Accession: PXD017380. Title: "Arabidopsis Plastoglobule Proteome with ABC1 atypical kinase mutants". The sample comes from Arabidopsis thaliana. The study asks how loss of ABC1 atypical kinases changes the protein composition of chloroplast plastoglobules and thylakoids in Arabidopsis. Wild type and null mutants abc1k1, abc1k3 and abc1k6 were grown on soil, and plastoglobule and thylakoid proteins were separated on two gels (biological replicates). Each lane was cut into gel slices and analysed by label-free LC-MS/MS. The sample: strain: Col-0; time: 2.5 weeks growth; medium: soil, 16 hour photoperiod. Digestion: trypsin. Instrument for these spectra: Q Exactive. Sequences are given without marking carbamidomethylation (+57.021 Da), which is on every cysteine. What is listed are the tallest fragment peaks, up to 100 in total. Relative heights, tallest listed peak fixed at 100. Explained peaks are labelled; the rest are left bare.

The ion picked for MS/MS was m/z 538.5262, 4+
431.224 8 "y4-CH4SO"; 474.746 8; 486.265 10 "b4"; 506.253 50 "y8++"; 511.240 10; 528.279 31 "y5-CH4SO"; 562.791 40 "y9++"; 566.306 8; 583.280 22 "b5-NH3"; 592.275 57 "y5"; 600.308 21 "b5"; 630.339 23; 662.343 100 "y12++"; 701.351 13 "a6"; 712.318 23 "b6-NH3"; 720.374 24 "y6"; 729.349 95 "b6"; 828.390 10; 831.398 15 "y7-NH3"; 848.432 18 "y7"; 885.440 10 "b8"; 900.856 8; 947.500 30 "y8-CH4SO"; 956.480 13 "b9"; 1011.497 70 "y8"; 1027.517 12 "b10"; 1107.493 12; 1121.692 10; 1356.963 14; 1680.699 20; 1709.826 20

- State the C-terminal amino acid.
  K, that is, lysine.

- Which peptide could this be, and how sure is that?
  KDELNEVGAAIYQKPM(ox)SNK
Confidence in the match: 99%

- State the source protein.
  Probable methyltransferase PMT24 (At1g29470, Q6NPR7), residues 499 to 517 (not unique: other genes encoding it, 3).

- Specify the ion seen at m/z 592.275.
  The m/z 592.275 peak is y5, meaning the last 5 residues (PMSNK), charge 1+.

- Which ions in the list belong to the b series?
  b4, b5, b6, b8, b9 and b10.

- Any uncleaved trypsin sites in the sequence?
  The enzyme failed to cut after K1, giving a count of 1.